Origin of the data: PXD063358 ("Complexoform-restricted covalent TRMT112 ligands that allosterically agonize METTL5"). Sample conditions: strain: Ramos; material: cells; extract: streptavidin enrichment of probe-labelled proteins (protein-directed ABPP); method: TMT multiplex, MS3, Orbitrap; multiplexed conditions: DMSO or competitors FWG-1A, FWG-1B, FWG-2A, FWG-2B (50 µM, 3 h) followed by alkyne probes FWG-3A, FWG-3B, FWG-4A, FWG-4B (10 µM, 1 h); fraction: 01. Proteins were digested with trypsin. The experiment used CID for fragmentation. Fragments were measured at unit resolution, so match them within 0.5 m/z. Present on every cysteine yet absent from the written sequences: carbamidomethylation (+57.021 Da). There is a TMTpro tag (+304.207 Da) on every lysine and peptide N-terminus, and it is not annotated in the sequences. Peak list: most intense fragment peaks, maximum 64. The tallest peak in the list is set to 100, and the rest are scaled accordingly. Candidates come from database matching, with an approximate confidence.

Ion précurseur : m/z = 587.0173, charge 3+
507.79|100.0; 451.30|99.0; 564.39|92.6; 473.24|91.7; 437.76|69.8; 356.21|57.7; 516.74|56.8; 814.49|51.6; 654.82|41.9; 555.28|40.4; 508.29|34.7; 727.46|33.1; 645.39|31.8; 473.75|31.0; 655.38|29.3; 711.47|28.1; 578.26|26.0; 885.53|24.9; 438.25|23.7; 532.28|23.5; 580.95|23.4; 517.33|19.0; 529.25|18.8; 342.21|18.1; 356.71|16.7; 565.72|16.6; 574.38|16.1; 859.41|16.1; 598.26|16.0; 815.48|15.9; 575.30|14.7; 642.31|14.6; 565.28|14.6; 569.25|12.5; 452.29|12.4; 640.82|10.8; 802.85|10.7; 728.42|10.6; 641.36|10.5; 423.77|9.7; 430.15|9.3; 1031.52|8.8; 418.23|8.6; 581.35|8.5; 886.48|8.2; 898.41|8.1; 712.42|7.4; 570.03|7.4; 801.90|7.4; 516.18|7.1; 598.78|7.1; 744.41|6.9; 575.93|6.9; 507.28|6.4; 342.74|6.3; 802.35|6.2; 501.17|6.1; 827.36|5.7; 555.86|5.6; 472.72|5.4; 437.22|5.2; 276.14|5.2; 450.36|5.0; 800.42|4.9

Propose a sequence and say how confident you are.
* IVGHYASYIK: almost certain

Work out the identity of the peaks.
ion	m/z
b4(2+)	356.21
b1	418.23
b5(2+)	437.76
y1	451.30
y1 iso1	452.29
b6(2+)	473.24
b7-18(2+)	507.79
b7(2+)	516.74
b2	517.33
y2	564.39
y2 iso1	565.28
b3	574.38
p-18(3+)	581.35
b8(2+)	598.26
b9(2+)	654.82
b4	711.47
b4 iso1	712.42
y3	727.46
y3 iso1	728.42
y4	814.49
y4 iso1	815.48
y5	885.53
y5 iso1	886.48
y6-17	1031.52

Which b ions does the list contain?
b1, b2, b3, b4, b5, b6, b7, b8 and b9.

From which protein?
DENN domain-containing protein 2D (DENND2D, Q9H6A0), residues 386 to 395.

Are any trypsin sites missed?
Zero.